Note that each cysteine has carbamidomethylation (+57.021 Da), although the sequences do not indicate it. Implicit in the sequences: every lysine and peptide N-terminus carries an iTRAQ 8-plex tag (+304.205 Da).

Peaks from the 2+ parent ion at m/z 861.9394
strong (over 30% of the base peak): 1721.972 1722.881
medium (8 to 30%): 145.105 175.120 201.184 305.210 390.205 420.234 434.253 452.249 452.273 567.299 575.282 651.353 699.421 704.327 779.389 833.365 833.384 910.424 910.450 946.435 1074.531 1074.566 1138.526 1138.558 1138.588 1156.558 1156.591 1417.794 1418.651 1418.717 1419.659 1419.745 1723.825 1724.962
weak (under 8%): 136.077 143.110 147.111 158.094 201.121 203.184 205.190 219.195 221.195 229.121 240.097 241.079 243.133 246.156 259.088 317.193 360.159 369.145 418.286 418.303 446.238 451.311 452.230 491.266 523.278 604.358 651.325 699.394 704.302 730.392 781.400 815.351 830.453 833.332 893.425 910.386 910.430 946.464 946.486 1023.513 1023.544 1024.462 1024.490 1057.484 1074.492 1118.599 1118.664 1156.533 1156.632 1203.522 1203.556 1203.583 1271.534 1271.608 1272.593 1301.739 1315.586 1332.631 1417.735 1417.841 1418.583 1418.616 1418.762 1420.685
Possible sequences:
* FDYYMPVIAGSR | 90%
PTMs: only the fixed ones
Formula: C73[13C]7H119N18[15N]O21S
Monoisotopic mass: 1721.8754 Da
Error: -6.5 ppm
Backbone bonds with an ion: 6 of 11
Protein match: adenosine deaminase (ADA, A0ABI7YGA6)
Organism: Felis catus
Order not fixed by the main ion series: P6-I8, A9-S11
Matched peaks:
Imm-Y	136.077
y1-NH3	158.094
y1	175.120
cleaved tag	305.210
y4	390.205
b1	452.273
b2	567.299
y7	699.421
y8	830.453
b4	893.425
b5	1024.462
y10-H2O	1138.558
y10	1156.591
y11	1271.608
p	1722.881

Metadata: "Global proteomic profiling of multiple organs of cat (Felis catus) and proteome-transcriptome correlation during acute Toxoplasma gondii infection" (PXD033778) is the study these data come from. Material from Felis catus was analysed. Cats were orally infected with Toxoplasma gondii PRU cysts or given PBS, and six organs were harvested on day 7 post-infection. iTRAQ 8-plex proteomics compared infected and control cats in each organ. Recorded for this sample: time: 7 days post-infection. enzyme=trypsin. The peptides were measured on TripleTOF 5600.